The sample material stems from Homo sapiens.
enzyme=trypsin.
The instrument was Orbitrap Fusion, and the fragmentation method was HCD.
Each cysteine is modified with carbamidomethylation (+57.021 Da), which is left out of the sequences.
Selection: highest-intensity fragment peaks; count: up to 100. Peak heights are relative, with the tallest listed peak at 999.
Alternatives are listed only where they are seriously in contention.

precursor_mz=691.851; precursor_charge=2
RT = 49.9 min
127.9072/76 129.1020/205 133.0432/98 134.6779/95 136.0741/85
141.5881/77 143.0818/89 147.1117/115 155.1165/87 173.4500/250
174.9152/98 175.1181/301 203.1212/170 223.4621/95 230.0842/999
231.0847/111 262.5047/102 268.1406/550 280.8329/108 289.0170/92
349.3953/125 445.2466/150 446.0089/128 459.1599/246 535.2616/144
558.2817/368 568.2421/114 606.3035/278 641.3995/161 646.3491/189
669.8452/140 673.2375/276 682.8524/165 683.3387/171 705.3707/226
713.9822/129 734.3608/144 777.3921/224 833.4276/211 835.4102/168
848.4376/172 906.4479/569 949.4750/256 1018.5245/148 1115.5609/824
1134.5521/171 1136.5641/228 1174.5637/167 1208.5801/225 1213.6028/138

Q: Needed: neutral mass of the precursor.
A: First m/z − 1.00728, then × 2: 1381.687 Da.

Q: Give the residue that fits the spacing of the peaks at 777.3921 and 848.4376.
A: Difference 71.0455, in line with alanine (A) (residue mass 71.0371).

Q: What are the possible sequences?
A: [-17.0265]-QRPGQQVATCVR
Match confidence: 0.99

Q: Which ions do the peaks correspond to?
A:
175.1181 y1 +R
535.2616 y4 +TCV
606.3035 y5 +A
705.3707 y6 +V
833.4276 y7 +Q
1018.5245 y9 +GQ
1115.5609 y10 +P
558.2817 y10²⁺
268.1406 b2 +[-17.0265]-QR
777.3921 b7
848.4376 b8 +A
949.4750 b9 +T
1208.5801 b11 +CV
682.8524 parent-H2O²⁺
683.3387 parent-NH3²⁺
133.0432 imm C(cam)

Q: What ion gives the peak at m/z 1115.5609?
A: Peak at m/z 1115.5609, assigned y10: the last 10 residues (PGQQVATCVR), charge 1+.